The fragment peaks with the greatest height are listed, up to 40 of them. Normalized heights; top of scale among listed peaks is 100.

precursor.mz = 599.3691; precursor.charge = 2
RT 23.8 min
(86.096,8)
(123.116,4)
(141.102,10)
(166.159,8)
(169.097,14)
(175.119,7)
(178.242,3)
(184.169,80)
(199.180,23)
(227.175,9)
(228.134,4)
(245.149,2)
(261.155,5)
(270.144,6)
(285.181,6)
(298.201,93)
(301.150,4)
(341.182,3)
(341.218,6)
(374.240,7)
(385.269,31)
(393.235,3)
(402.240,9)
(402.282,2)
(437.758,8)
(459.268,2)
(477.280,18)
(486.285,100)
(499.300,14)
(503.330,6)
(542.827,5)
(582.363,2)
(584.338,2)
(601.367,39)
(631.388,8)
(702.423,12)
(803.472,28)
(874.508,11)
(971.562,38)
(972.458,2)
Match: LLPATAQTVKR (very strong, 99%)
Chemical formula: C53H96N16O15
Monoisotopic mass: 1196.7241 Da
Precursor mass error: -0.4 ppm
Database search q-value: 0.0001
Neutral mass: 1196.724 Da
Assigned peaks: y1 (175.119); y3 (402.282); y4 (503.330); y5 (631.388); y6 (702.423); y7 (803.472); y7++ (402.240); y8 (874.508); y8++ (437.758); y9 (971.562); y9++ (486.285); y10++ (542.827); b2 (227.175); y7-H2O++ (393.235); y9-H2O++ (477.280); a2 (199.180); int PA-CO (141.102); int PA (169.097); int PAT (270.144); int TAQ (301.150); int PATA (341.182); imm. L/I (86.096)

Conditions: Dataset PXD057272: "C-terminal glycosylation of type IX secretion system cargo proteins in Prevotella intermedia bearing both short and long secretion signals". Sampled organism(s): Prevotella intermedia ATCC 25611 = DSM 20706. Conditions of this sample: strain: ATCC 25611; medium: brain-heart infusion and tryptic soy broth with hemin, vitamin K and cysteine; time: 24 h growth. Digestion was done with trypsin. Tandem mass spectra were obtained on Orbitrap Fusion Lumos.